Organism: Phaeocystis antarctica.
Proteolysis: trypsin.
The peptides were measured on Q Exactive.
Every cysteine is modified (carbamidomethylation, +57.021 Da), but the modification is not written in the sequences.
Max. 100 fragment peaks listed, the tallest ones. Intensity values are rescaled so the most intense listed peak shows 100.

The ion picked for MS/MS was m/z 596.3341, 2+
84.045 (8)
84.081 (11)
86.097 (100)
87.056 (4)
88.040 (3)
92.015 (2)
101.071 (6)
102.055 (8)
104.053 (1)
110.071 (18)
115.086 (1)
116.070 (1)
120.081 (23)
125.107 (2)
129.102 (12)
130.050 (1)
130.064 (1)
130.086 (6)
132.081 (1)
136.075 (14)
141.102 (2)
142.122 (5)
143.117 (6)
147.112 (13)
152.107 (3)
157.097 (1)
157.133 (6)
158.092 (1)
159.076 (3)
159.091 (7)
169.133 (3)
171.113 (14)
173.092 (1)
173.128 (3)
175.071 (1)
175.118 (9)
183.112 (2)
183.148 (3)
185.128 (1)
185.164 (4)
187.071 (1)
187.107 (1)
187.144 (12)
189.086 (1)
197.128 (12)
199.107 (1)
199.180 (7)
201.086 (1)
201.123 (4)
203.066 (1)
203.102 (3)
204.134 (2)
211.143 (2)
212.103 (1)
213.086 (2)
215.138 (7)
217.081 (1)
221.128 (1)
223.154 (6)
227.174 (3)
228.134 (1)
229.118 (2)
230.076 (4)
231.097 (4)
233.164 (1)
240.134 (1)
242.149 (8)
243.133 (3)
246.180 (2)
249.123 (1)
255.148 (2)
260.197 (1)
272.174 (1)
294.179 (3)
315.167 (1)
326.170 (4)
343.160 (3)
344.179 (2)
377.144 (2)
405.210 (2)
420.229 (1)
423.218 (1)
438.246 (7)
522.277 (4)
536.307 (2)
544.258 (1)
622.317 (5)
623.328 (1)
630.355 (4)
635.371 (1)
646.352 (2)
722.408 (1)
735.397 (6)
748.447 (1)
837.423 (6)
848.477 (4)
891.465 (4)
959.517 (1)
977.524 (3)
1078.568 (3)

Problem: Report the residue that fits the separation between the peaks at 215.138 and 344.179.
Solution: A difference of 129.041 is observed; it matches glutamate (E), residue mass 129.043.

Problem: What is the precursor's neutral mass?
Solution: 1190.654 Da, the result of (m/z minus 1.00728) times 2.

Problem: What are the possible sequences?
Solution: LTELINDFVK
Confidence in the match: 99%

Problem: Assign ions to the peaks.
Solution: 84.05: imm(E-18), 84.08: imm(K-17), 86.10: imm(L/I), 87.06: imm(N), 88.04: imm(D), 102.06: imm(E), 120.08: imm(F), 129.10: y1-18, 130.09: y1-17, 147.11: y1, 187.14: a2, 197.13: b2-18, 199.18: LI-28 internal, 203.10: TE-28 internal, 213.09: TE-18 internal, 215.14: b2, 227.17: LI internal, 228.13: IN internal, 230.08: ND internal, 231.10: TE internal, 243.13: EL internal, 246.18: y2, 326.17: b3-18, 343.16: IND internal, 344.18: b3, 377.14: NDF internal, 622.32: y5, 735.40: y6, 848.48: y7, 959.52: y8-18, 977.52: y8, 1078.57: y9

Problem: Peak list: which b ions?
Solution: b2 and b3.

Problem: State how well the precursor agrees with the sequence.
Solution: Since the calculated m/z is 596.3346, the error works out to -0.9 ppm.

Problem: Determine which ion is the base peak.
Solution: m/z 86.097 is due to imm(L/I), that is, the immonium ion of leucine or isoleucine.

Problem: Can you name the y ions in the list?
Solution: y1, y2, y5, y6, y7, y8 and y9.